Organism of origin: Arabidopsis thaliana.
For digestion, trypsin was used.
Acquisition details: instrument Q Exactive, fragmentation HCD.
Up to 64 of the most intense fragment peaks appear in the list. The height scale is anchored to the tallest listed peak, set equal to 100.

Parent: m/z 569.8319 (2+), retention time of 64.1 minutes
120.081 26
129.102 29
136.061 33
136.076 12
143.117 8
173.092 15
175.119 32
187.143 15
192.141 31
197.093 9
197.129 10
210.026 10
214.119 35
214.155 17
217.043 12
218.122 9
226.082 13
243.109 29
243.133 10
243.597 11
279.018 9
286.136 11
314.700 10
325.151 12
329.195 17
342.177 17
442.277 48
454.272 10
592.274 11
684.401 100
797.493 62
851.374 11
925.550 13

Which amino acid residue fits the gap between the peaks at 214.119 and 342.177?
With a residue mass of 128.059, glutamine (Q) matches the gap of 128.058.

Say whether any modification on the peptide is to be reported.
No, there is none to report.

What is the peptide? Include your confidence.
{"VNQLIEIRPG": "99%"}

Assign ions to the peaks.
  173.092 y2
  329.195 y3
  442.277 y4
  684.401 y6
  797.493 y7
  925.550 y8
  214.119 b2
  342.177 b3
  454.272 y8-H2O++
  197.093 b2-NH3
  325.151 b3-NH3
  243.109 internal-NQ
  243.133 internal-IE

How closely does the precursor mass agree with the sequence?
From the calculated m/z, 569.8326, an error of -1.2 ppm follows.

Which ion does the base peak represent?
The annotation at m/z 684.401 is y6, which stands for the last 6 residues (IEIRPG), charge 1+.

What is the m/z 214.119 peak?
Ion b2 is the peak at m/z 214.119: the first 2 residues (VN), charge 1+.